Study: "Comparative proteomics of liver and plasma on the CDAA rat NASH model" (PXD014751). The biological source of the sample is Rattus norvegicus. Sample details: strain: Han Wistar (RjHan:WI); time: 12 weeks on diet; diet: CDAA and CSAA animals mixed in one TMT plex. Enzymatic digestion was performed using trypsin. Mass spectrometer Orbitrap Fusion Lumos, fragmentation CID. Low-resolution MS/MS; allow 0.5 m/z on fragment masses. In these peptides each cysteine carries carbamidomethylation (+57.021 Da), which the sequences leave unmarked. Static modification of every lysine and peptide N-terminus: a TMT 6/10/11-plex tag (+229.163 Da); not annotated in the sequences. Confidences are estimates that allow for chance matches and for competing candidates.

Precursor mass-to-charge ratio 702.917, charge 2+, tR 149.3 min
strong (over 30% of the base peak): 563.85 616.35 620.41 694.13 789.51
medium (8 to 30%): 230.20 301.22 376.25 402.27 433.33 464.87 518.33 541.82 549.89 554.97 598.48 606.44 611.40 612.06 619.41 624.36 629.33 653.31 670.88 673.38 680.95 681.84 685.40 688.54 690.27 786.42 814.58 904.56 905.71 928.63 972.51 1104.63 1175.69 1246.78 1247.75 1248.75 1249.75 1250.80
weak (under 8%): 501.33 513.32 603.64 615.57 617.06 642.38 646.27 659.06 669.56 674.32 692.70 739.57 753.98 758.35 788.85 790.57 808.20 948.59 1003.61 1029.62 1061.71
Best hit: ATVN[+0.9840]GLWGK
Confidence: 0.99
Competing matches: none
Chemical formula: C59[13C]8H107N13[15N]2O17 | Calculated mass: 1403.8178 Da | Cleavages seen: 8 of 8 | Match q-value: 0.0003 | Observed mass: 1403.819 Da
Fragment annotation: 301.22 (b1); 376.25 (y1); 402.27 (b2); 433.33 (y2); 501.33 (b3); 616.35 (b4); 619.41 (y3); 673.38 (b5); 694.13 (p-H2O^2+); 786.42 (b6); 789.51 (y5); 790.57 (y5 isotope); 904.56 (y6); 905.71 (y6 isotope); 972.51 (b7); 1003.61 (y7); 1029.62 (b8); 1104.63 (y8)